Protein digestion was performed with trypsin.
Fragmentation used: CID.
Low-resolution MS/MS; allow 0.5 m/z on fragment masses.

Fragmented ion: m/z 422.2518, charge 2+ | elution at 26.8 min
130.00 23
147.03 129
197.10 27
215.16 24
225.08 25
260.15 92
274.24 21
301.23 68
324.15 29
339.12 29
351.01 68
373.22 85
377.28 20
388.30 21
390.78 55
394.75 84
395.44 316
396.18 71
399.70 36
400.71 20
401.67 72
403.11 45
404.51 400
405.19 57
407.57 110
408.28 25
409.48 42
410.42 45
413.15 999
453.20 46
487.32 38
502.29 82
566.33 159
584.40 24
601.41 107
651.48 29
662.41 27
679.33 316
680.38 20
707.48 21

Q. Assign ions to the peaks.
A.
m/z 147.03: y1
m/z 260.15: y2
m/z 373.22: y3
m/z 487.32: y4
m/z 601.41: y5
m/z 301.23: y5++
m/z 130.00: y1-NH3
m/z 225.08: b2-H2O
m/z 339.12: b3-H2O
m/z 453.20: b4-H2O
m/z 566.33: b5-H2O
m/z 679.33: b6-H2O
m/z 215.16: a2
m/z 413.15: p-H2O++

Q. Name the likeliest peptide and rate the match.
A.
1) EINNIIK [99%]

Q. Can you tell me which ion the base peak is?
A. m/z 413.15 = p-H2O++; the whole peptide after loss of water.

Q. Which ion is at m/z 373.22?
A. The signal at m/z 373.22 is annotated y3: the last 3 residues (IIK), charge 1+.